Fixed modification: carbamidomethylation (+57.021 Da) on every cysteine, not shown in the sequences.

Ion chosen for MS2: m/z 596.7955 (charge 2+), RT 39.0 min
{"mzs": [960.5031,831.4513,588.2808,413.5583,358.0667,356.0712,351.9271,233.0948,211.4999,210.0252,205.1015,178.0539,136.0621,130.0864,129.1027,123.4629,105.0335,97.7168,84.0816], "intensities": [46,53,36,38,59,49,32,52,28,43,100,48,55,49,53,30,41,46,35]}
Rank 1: TMEPTRQAMK
Chance of being right: 0.60
Observed mass: 1191.576 Da
Ions assigned:
84.0816 imm(K-NH3)
129.1027 y1-H2O
130.0864 y1-NH3
205.1015 a2
233.0948 b2
588.2808 prec-NH3 2+
831.4513 y7
960.5031 y8

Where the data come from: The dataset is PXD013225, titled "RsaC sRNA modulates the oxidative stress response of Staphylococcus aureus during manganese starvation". Organism of origin: Staphylococcus aureus. Conditions of this sample: material: cytoplasmic proteins; method: label-free nanoLC-MS/MS. Digestion of the proteins employed trypsin.